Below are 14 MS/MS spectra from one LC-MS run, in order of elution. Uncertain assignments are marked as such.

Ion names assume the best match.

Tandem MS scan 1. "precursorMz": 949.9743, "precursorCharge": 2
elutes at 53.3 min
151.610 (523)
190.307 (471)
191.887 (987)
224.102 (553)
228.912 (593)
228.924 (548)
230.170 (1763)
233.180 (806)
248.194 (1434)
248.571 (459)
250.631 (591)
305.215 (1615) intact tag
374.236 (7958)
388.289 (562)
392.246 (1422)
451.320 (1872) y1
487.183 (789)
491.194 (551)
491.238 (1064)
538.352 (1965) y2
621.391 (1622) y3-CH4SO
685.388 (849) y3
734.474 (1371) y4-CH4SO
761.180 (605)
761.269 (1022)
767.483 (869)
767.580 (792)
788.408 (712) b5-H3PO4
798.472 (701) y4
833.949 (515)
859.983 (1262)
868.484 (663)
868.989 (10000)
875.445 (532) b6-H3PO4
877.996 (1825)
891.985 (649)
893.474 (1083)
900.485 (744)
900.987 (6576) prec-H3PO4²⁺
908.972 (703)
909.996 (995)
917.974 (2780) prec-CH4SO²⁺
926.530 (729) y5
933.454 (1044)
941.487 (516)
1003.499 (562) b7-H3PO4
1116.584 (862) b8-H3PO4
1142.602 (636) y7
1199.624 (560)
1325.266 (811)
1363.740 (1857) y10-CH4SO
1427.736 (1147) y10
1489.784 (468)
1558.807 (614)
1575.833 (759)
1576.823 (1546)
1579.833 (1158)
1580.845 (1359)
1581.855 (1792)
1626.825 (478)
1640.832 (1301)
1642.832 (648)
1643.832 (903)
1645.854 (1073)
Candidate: [TMTpro]-S[Phospho]PSTESQLM[Oxidation]SK[TMTpro]
Confidence in the match: 0.85
Alternatives: [TMTpro]-SPS[Phospho]TESQLM[Oxidation]SK[TMTpro] (confidence 0.05)
Formula: C64[13C]14H134N15[15N]4O30PS; Error: -0.7 ppm; Bonds covered: 7 of 10

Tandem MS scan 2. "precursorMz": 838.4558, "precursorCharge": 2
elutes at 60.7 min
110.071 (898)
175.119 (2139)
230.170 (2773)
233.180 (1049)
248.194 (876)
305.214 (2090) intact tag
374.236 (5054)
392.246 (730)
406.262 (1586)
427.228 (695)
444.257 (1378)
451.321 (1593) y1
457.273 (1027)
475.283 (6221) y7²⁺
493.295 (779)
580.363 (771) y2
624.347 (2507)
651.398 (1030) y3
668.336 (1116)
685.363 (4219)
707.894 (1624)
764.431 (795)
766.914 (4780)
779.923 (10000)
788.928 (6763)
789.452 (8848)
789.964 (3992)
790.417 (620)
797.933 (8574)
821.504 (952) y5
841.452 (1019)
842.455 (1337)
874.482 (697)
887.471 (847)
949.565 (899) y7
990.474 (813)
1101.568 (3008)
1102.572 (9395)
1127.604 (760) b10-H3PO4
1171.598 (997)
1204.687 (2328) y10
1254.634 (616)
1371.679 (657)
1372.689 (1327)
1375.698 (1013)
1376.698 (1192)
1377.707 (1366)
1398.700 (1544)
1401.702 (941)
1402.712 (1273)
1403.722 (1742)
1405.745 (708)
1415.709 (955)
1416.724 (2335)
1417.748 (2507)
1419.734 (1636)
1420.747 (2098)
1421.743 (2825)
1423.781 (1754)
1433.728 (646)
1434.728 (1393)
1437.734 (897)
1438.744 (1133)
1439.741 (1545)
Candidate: [TMTpro]-S[Phospho]PGTGAGLAEK[TMTpro]
Confidence in the match: 0.98
Formula: C57[13C]14H121N14[15N]4O25P; Error: +7.8 ppm; Bonds covered: 6 of 10

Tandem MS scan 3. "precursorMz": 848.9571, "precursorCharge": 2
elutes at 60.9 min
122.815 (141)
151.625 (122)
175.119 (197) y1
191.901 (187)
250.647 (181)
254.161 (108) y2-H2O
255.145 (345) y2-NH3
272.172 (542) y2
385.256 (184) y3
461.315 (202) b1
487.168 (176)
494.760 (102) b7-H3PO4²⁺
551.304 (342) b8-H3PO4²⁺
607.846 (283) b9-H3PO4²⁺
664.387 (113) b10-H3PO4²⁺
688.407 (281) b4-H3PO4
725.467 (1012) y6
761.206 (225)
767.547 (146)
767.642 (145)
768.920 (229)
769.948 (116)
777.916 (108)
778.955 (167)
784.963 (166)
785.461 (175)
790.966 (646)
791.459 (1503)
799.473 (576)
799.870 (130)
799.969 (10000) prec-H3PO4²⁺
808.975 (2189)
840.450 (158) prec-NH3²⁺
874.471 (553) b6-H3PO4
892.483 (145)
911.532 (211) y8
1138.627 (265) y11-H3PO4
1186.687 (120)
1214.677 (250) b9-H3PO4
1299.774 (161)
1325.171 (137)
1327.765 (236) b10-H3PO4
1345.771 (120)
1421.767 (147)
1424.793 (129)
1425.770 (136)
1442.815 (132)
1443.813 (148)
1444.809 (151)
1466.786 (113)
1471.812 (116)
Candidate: [TMTpro]-RSAS[Phospho]ADNLILPR
Confidence in the match: 0.50
Alternatives: [TMTpro]-RS[Phospho]ASADNLILPR (confidence 0.45)

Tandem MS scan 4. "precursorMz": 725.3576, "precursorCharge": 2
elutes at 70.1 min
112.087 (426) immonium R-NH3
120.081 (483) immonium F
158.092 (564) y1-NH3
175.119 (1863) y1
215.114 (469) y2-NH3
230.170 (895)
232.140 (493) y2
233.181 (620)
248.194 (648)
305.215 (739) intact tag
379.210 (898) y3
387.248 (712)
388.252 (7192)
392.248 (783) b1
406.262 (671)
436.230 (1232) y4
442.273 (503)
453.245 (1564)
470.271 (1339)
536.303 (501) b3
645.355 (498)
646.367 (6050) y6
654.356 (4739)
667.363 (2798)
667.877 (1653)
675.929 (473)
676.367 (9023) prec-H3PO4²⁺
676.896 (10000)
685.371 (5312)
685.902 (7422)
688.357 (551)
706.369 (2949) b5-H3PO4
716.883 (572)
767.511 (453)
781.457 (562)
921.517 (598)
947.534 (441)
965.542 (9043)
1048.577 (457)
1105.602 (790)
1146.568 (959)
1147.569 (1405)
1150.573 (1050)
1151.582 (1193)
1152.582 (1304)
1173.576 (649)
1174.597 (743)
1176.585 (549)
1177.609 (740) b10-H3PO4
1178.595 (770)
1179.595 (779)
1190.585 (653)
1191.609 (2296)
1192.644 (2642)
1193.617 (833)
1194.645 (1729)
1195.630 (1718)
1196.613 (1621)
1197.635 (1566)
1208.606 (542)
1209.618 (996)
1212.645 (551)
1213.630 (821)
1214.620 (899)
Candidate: [TMTpro]-SGSTS[Phospho]PLGFGR
Confidence in the match: 0.85
Alternatives: [TMTpro]-SGST[Phospho]SPLGFGR (confidence 0.10)
Formula: C53[13C]7H98N15[15N]2O22P; Error: +1.4 ppm; Bonds covered: 7 of 10

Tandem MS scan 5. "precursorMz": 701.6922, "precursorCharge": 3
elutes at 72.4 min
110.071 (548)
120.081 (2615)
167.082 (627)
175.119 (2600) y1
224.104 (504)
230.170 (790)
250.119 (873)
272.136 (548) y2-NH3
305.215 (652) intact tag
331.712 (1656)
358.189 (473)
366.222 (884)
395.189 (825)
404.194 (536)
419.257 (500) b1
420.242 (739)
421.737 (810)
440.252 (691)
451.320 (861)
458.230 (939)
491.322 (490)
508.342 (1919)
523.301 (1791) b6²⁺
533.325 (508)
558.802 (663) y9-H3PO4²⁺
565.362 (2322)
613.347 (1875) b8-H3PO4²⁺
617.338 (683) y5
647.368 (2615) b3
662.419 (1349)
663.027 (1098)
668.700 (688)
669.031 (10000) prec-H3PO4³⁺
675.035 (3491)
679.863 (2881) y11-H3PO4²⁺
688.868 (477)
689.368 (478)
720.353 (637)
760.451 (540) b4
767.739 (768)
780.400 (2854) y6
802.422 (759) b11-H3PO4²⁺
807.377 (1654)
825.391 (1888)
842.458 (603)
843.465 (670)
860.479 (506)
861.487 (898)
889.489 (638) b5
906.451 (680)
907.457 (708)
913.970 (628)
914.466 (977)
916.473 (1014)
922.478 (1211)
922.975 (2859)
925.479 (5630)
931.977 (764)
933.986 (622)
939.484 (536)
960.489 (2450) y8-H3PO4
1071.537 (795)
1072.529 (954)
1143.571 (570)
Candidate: [TMTpro]-NLDIERPT[Phospho]YTNLNR
Confidence in the match: 0.99
Formula: C81[13C]7H145N24[15N]2O31P; Error: +3.1 ppm; Bonds covered: 8 of 13

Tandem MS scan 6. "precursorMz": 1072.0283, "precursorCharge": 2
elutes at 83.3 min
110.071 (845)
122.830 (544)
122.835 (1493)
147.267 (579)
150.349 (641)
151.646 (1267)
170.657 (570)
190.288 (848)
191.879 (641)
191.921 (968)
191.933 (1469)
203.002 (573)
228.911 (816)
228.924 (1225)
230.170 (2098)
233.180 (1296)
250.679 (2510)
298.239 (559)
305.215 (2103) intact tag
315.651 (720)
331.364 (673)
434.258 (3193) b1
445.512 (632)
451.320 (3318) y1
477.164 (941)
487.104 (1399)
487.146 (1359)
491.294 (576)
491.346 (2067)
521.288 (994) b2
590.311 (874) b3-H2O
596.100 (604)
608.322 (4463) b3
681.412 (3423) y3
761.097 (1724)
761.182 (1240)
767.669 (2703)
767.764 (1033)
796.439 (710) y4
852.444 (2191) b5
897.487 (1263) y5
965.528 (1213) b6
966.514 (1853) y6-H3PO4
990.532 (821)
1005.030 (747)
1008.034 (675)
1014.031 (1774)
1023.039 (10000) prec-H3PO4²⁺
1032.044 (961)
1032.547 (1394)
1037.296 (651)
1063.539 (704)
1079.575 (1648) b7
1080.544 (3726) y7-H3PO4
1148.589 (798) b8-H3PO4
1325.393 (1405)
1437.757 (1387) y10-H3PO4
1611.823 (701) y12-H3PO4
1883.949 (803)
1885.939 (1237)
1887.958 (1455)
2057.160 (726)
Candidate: [TMTpro]-ESSPFINS[Phospho]TDTEK[TMTpro]
Confidence in the match: 0.98
Formula: C77[13C]14H146N17[15N]4O35P; Error: +1.9 ppm; Bonds covered: 10 of 12

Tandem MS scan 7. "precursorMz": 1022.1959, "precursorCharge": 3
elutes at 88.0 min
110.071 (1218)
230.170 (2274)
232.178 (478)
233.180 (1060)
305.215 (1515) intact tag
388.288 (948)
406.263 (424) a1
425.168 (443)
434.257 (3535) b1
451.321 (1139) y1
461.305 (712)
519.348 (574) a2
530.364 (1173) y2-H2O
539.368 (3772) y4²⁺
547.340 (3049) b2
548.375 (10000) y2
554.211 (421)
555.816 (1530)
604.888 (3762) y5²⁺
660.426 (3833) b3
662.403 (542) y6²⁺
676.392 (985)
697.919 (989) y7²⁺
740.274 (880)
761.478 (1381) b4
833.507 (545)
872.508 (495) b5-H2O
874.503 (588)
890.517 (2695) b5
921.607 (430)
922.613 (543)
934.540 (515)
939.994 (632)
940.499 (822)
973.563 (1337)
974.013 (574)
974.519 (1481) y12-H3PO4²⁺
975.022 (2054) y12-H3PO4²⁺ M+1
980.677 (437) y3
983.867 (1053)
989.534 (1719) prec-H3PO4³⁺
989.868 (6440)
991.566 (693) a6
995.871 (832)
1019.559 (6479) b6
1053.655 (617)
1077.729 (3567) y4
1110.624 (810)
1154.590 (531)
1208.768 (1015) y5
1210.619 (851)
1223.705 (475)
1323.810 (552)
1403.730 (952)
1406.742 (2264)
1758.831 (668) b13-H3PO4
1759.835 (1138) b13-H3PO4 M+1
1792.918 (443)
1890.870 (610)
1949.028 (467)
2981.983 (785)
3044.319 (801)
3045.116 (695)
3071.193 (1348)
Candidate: [TMTpro]-EIITEEPS[Phospho]EEEADMPK[TMTpro]PK[TMTpro]
Confidence in the match: 0.99
Formula: C112[13C]21H218N23[15N]6O47PS; Error: +3.7 ppm; Bonds covered: 13 of 17

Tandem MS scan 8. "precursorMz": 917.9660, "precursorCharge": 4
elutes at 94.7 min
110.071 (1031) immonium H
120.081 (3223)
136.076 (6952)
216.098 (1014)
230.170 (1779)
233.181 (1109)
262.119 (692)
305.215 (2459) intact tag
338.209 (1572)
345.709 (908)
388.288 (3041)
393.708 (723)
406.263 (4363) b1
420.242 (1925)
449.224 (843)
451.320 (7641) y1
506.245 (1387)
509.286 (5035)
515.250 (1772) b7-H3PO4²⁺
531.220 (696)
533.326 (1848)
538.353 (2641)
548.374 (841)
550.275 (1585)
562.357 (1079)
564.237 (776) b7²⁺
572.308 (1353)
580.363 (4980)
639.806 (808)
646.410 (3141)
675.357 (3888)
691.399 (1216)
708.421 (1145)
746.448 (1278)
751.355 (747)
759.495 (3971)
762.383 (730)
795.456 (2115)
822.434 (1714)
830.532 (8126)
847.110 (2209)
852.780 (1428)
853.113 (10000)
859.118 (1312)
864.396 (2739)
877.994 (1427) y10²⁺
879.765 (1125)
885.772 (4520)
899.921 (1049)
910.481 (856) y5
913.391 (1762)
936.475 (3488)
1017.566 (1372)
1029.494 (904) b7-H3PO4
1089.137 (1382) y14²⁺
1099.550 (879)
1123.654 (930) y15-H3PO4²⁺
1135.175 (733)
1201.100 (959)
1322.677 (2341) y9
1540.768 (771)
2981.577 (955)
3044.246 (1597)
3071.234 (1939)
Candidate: [TMTpro]-TSS[Phospho]DHTNPTS[Phospho]PLLVK[TMTpro]PSDLSEENK[TMTpro]
Confidence in the match: 0.45
Alternatives: [TMTpro]-TS[Phospho]SDHTNPTS[Phospho]PLLVK[TMTpro]PSDLSEENK[TMTpro] (confidence 0.20); [TMTpro]-TSSDHT[Phospho]NPTS[Phospho]PLLVK[TMTpro]PSDLSEENK[TMTpro] (confidence 0.20)

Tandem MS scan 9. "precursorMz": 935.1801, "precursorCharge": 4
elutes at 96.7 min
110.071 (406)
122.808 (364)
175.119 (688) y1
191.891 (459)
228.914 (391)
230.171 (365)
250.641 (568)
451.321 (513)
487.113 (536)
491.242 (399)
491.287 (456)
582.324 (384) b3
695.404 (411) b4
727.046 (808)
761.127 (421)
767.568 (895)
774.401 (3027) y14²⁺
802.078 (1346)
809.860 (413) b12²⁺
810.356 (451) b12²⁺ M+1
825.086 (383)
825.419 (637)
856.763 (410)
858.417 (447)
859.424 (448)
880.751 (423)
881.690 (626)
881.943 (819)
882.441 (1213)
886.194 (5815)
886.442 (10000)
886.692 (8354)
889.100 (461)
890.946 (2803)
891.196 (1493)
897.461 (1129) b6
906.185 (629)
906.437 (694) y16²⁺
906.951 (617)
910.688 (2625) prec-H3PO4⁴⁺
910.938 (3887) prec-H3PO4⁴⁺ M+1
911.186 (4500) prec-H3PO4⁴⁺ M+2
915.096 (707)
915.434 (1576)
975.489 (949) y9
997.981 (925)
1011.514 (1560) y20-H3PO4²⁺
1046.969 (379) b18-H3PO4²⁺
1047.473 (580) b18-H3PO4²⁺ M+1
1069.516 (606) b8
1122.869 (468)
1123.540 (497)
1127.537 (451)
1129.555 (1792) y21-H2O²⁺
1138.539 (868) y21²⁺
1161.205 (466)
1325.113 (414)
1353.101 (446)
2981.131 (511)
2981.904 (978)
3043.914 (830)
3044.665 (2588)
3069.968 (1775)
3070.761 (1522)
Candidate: [TMTpro]-GGYLSDGDS[Phospho]PERPGGPPS[Phospho]PTAFRPYEVGPSAR
Confidence in the match: 0.90
Formula: C151[13C]7H240N42[15N]2O57P2; Error: +0.8 ppm; Bonds covered: 10 of 31

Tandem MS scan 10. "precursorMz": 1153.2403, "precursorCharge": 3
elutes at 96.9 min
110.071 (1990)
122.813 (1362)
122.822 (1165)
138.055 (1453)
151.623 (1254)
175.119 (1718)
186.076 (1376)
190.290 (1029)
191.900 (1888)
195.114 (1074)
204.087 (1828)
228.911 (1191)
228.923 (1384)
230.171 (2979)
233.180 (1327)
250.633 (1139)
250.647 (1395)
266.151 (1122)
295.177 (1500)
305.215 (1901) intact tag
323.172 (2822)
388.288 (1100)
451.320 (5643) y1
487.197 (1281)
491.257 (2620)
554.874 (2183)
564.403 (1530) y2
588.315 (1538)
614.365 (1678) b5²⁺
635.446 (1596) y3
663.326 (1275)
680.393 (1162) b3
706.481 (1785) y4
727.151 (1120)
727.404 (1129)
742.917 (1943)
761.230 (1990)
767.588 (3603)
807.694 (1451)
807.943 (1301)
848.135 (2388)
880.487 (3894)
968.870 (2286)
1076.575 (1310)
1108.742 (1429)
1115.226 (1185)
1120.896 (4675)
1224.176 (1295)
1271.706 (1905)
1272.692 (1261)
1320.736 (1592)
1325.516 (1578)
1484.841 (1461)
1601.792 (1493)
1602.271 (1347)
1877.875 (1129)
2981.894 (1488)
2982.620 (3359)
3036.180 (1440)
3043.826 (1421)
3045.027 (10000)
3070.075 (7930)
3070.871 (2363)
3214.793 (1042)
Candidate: [TMTpro]-FIDK[TMTpro]DQQPS[Phospho]GSEGEDDDAEAALK[TMTpro]
Confidence in the match: 0.50
Alternatives: [TMTpro]-FIDK[TMTpro]DQQPSGS[Phospho]EGEDDDAEAALK[TMTpro] (confidence 0.40)

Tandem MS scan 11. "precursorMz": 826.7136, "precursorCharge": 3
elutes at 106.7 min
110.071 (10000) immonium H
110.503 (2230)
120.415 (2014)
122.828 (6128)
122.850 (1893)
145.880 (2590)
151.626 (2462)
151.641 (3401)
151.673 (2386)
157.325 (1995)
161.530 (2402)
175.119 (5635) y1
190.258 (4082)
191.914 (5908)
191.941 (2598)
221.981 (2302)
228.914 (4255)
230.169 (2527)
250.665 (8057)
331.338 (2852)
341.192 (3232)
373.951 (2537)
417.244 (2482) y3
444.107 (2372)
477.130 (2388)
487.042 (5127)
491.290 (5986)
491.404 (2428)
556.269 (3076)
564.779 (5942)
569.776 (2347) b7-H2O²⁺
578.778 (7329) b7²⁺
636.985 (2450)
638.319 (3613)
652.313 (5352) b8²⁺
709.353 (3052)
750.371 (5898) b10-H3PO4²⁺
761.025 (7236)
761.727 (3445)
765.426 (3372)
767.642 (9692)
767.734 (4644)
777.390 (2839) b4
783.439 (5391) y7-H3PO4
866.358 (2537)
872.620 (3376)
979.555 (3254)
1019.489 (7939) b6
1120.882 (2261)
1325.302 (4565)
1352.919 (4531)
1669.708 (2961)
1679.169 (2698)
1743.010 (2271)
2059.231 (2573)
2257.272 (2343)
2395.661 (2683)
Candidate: [TMTpro]-DGWNQNHFIT[Phospho]PVS[Phospho]TLER
Confidence in the match: 0.50
Alternatives: [TMTpro]-DGWNQNHFIT[Phospho]PVST[Phospho]LER (confidence 0.40)

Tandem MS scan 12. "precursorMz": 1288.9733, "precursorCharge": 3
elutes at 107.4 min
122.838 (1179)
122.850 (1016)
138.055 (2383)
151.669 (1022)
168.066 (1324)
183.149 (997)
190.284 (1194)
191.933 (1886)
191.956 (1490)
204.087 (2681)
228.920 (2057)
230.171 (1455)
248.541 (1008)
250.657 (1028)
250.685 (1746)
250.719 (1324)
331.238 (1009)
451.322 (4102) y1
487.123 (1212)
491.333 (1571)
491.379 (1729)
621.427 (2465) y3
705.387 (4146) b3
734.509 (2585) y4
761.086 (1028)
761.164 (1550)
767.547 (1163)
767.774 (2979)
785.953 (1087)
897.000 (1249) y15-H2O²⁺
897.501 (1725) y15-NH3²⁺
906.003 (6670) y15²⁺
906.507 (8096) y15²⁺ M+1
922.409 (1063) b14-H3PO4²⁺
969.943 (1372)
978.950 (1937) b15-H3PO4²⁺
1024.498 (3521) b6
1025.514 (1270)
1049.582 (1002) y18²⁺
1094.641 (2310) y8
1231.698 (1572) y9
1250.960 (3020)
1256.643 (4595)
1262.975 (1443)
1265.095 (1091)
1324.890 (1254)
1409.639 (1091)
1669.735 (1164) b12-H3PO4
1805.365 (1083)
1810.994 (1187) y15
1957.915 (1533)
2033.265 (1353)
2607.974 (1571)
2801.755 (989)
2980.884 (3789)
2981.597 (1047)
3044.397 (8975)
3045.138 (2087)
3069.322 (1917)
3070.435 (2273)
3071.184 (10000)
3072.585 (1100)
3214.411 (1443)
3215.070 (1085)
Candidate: [TMTpro]-REDGFDFS[Phospho]NEADSSIPGSPIQHGSTDLGIK[TMTpro]
Confidence in the match: 0.85
Formula: C151[13C]14H257N40[15N]4O60P; Error: +12.4 ppm; Bonds covered: 9 of 29

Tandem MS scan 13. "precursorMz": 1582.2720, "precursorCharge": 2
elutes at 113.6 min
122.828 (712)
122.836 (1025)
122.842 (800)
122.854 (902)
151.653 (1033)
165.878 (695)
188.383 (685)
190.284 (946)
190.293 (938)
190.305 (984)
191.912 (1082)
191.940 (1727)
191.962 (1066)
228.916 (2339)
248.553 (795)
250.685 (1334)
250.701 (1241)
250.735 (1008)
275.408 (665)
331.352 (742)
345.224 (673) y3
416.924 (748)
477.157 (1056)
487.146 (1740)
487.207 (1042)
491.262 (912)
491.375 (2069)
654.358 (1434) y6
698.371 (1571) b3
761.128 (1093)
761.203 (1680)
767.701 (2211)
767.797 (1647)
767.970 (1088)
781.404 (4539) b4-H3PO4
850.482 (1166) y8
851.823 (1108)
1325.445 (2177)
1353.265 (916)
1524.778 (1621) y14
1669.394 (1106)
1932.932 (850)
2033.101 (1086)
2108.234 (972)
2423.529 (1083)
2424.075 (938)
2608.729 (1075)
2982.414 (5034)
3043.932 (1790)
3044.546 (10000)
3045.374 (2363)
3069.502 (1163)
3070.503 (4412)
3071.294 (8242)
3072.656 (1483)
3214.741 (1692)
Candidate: [TMTpro]-TYET[Phospho]PPPSPGLDPTFSNQPVPPDAVR
Confidence in the match: 0.55
Alternatives: [TMTpro]-TYETPPPS[Phospho]PGLDPTFSNQPVPPDAVR (confidence 0.05)

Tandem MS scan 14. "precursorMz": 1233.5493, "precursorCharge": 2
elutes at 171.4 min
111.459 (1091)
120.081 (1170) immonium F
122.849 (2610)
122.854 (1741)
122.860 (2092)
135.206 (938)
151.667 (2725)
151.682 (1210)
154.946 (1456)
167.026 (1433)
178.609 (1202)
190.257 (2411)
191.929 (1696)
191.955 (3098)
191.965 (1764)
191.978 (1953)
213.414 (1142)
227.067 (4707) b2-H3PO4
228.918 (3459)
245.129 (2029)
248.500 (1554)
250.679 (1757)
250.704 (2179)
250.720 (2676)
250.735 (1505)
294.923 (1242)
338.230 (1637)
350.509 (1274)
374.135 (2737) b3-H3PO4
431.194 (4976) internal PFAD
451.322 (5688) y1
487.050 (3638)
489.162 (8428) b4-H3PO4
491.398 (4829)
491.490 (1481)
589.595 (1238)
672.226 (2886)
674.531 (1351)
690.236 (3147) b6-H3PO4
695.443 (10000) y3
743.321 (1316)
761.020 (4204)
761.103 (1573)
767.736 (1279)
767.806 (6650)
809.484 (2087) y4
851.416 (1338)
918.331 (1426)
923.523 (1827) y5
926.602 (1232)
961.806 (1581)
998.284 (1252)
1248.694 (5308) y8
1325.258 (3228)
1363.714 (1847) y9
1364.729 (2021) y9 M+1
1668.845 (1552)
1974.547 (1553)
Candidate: [Acetyl]-S[Phospho]DFDSNPFADPDLNNPFK[TMTpro]
Confidence in the match: 0.99
Formula: C101[13C]7H154N23[15N]2O39P; Error: +3.7 ppm; Bonds covered: 6 of 17

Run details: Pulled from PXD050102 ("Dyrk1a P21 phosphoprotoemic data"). Source species: Mus musculus. Experimental condition: material: whole brain; time: postnatal day 21; extract: phosphopeptide immunoaffinity enrichment. The peptides result from digestion with trypsin. Tandem mass spectra were obtained on Orbitrap Fusion by means of HCD fragmentation.